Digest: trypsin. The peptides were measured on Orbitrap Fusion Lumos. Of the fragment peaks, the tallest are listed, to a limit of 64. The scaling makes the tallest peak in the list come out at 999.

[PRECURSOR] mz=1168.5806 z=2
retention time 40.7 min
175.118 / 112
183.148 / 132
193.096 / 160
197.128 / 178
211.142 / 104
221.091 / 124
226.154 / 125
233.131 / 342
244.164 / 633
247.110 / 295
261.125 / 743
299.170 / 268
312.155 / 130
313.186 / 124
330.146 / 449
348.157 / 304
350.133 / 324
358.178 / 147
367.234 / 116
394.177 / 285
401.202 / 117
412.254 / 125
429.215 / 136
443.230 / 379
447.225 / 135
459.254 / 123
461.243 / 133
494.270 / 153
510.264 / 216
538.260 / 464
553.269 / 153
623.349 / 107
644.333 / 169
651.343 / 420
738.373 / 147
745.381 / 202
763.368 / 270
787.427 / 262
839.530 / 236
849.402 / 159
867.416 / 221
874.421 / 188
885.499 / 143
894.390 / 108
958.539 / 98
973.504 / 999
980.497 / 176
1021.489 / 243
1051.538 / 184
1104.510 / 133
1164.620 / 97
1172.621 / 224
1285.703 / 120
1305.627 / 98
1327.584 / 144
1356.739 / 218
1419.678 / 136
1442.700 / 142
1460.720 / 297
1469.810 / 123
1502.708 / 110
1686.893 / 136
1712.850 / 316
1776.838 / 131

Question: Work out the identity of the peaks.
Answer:
244.164: y(2)
459.254: y(5)
644.333: y(8)
745.381: y(9)
874.421: y(10)
1021.489: y(11)
1305.627: y(15)
1419.678: y(16)
1776.838: y(19)
261.125: b(2)
348.157: b(3)
461.243: b(4)
226.154: y(2)-H2O
1502.708: y(17)-CH4SO
1712.850: y(19)-CH4SO
197.128: b(2)-CH4SO
330.146: b(3)-H2O
443.230: b(4)-H2O
233.131: a(2)
447.225: internal-GLFE

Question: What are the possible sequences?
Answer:
  M(ox)LSIVPLM(ox)NGGGLFETGAGGSAPK 99%
Apparently also in the isolation window: M(ox)PLDM(ox)QFIFTANPEDYTNR (2+, m/z 1168.01): y(1) 175.118, b(3) 358.178, y(4) 553.269, y(7) 894.390, y(11) 1327.584